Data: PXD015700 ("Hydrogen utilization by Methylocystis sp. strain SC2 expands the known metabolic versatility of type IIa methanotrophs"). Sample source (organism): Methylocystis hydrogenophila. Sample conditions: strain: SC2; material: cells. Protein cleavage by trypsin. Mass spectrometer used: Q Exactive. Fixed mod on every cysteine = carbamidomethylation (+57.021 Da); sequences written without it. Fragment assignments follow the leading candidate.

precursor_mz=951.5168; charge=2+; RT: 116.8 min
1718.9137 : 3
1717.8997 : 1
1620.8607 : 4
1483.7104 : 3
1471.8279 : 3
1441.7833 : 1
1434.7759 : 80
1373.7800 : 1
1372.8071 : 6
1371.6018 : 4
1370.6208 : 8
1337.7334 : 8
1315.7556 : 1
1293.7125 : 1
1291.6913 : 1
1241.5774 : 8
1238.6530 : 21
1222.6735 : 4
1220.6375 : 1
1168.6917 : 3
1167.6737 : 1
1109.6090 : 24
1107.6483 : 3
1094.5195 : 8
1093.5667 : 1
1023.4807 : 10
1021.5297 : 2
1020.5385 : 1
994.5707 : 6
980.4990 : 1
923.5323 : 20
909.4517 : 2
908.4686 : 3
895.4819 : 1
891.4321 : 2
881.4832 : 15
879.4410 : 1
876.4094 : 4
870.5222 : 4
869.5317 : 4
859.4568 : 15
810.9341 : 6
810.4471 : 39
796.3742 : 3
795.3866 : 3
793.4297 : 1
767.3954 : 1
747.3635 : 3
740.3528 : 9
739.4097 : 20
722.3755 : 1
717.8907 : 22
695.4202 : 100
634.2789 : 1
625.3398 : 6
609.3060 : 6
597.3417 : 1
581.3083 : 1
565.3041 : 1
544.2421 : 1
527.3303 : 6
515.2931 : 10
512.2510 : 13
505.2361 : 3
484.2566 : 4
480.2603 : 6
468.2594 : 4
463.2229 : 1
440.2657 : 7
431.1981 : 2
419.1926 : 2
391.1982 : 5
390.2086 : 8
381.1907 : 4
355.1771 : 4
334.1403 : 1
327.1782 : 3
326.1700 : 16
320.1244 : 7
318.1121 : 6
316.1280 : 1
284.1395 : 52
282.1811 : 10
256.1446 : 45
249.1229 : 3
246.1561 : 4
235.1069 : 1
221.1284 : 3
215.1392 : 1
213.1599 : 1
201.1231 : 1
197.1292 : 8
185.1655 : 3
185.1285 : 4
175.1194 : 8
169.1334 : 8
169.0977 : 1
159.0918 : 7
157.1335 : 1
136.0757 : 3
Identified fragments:
y1+ +R	175.1194
y2+ +A	246.1561
y5+ +PAI	527.3303
y7+ +PA	695.4202
y8+ +D	810.4471
y9+ +I	923.5323
y10+ +W	1109.6090
y11+ +E	1238.6530
y12+ +V	1337.7334
y13+ +P	1434.7759
y13++	717.8907
y14+ +W	1620.8607
y14++	810.9341
y15+ +P	1717.8997
y15++	859.4568
b2+ +LA	185.1285
b3+ +P	282.1811
b4+ +W	468.2594
b7+ +PVE	793.4297
y11-H2O+	1220.6375
a2+	157.1335
a4+	440.2657
internal AP	169.0977
internal PV-CO	169.1334
internal PV	197.1292
internal PW-CO	256.1446
internal PW	284.1395
internal EW	316.1280
internal PVE	326.1700
internal APW	355.1771
internal PWP	381.1907
internal PWPV	480.2603
internal WPVE	512.2510
internal EWID	544.2421
internal PWPVE	609.3060
internal PWPVEW	795.3866
imm(W)	159.0918
y15+ M+1	1718.9137
Peptide call: LAPWPVEWIDPAPAIAR (confident, 99%)
Calculated mass: 1901.0200 Da | Precursor error: -0.5 ppm | From protein: Glutamate racemase (murI, A0ABX6ELX8) | Protein positions: 203-219 | Observed mass: 1901.019 Da